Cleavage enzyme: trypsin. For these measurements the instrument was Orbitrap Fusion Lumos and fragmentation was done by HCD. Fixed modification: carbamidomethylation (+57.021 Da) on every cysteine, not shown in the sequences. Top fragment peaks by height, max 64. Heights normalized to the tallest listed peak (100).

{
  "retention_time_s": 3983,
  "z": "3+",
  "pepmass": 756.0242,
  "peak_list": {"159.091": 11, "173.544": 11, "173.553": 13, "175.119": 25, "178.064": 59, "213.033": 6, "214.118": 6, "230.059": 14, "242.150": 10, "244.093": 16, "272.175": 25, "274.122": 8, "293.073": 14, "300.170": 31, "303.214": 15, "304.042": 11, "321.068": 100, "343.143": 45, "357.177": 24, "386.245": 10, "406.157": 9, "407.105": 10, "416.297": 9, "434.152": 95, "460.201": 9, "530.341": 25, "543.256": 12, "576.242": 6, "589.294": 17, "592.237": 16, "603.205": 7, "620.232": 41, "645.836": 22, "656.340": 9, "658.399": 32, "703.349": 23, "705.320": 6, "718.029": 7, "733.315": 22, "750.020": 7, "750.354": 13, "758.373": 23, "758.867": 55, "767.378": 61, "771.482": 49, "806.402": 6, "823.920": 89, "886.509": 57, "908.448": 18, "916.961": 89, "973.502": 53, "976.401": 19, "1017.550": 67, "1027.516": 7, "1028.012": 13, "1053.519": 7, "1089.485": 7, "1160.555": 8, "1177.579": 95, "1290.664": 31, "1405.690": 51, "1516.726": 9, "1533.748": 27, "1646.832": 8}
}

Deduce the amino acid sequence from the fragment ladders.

Precursor: m/z 756.0242; charge: 3+; neutral mass: 2265.051 Da.

y ions: C-terminus first, starting mass water plus a proton (19.018):
y1 175.119: +156.101 = R
y2 303.214: +128.095 = K
y3 416.297: +113.083 = L/I
y4 530.341: +114.044 = N
y5 658.399: +128.058 = Q
y6 771.482: +113.083 = L/I
y7 886.509: +115.027 = D
y8 1017.550: +131.041 = M
y9 1177.579: +160.029 = C(+57.02)
y10 1290.664: +113.085 = L/I
y11 1405.690: +115.026 = D
y12 1533.748: +128.058 = Q
y13 1646.832: +113.084 = L/I
From the last y ion to the whole peptide (MH+): 619.23 = an unassigned stretch

Series: b; read from: N-terminus; start: a proton (1.007):
b2 321.068: +320.061 = tentatively C(+57.02) + C(+57.02)
b3 434.152: +113.084 = L/I
b4 620.232: +186.080 = W
b5 733.315: +113.083 = L/I
b7 976.401: +243.086 = maybe D + Q, or E + N, or G + W; order not shown
b8 1089.485: +113.084 = L/I

What the steps support is <320.061>LWLQDLCMDLQNLKR; they leave the rest open. L is written for L/I.

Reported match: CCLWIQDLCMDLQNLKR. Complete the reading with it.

C(cam)C(cam) accounts for the 320.061 gap (calc. 320.061).
Whole peptide: calculated 2265.053 Da, measured 2265.051.

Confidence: near certain
Assigned peaks: {"imm. W": 159.091, "y(1)": 175.119, "int. IQ": 242.150, "int. QD": 244.093, "int. LW-CO": 272.175, "int. CL": 274.122, "a(2)": 293.073, "int. LW": 300.170, "y(2)": 303.214, "b(2)": 321.068, "int. IQD": 357.177, "y(6) 2+": 386.245, "a(3)": 406.157, "int. CMD": 407.105, "y(3)": 416.297, "b(3)": 434.152, "int. CLW": 460.201, "y(4)": 530.341, "int. WIQD": 543.256, "y(9) 2+": 589.294, "a(4)": 592.237, "b(4)": 620.232, "y(10) 2+": 645.836, "y(5)": 658.399, "y(11) 2+": 703.349, "a(5)": 705.320, "b(5)": 733.315, "parent-H2O 3+": 750.020, "parent-NH3 3+": 750.354, "y(12)-H2O 2+": 758.373, "y(12)-NH3 2+": 758.867, "y(12) 2+": 767.378, "y(6)": 771.482, "y(13) 2+": 823.920, "y(7)": 886.509, "y(14)-NH3 2+": 908.448, "y(14) 2+": 916.961, "y(15) 2+": 973.502, "b(7)": 976.401, "y(8)": 1017.550, "y(16) 2+": 1053.519, "b(8)": 1089.485, "y(9)-NH3": 1160.555, "y(9)": 1177.579, "y(10)": 1290.664, "y(11)": 1405.690, "y(12)-NH3": 1516.726, "y(12)": 1533.748, "y(13)": 1646.832}